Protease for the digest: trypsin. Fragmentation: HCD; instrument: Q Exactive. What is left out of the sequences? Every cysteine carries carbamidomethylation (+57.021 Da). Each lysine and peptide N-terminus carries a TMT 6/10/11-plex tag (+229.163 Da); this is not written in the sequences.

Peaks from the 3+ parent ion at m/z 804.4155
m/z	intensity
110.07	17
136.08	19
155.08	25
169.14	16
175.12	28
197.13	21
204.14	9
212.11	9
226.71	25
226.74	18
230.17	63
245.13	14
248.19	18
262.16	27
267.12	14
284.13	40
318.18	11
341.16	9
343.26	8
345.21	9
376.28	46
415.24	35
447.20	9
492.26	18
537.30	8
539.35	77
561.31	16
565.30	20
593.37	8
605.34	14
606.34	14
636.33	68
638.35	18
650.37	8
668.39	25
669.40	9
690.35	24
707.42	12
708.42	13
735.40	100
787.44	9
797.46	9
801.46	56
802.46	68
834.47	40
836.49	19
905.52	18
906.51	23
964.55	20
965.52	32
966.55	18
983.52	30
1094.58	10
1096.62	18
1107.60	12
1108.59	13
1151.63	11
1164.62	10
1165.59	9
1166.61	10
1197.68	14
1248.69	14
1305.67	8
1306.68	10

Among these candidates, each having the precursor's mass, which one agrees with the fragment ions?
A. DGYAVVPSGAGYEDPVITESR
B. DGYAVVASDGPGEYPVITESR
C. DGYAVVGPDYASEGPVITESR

DGYAVVASDGPGEYPVITESR (B). b and y ions with a match: 10 for A, 12 for B and 10 for C.

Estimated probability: 0.99
Marked peaks:
735.40,b(5)
636.33,b(4)
230.17,whole tag
801.46,y(7)
284.13,internal PGE
834.47,b(6)
175.12,y(1)
262.16,y(2)
964.55,y(8)
565.30,b(3)
136.08,immonium Y
492.26,y(4)
905.52,b(7)
245.13,y(2)-NH3
605.34,y(5)
1108.59,b(9) M+1
1107.60,b(9)
1164.62,b(10)
447.20,internal PGEY
212.11,internal GPG
345.21,b(1)
341.16,internal GPGE
537.30,a(3)